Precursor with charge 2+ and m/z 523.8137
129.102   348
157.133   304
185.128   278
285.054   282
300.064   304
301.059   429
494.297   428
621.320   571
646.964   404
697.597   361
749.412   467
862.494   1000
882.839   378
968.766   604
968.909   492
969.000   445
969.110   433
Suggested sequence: AILKTSNTAK (high, 90%)
Formula: C45H83N13O15 | Monoisotopic mass: 1045.6132 Da | Error: -0.3 ppm | Matched intensity: 39% | From protein: Vacuolar protein sorting 26 (SS50377_17155, V6LHP5) | Taxon: Spironucleus salmonicida | Precursor neutral mass: 1045.613 Da | Stretches of unproven order: A1-I2, T5-K10
Fragment annotation: {"y6": 621.32, "y7": 749.41, "y8": 862.49, "b2": 185.13, "y1-H2O": 129.10, "a2": 157.13}

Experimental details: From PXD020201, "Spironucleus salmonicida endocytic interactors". Sample origin: Spironucleus salmonicida. Cleavage enzyme: trypsin. For these measurements the instrument was Orbitrap Fusion Lumos.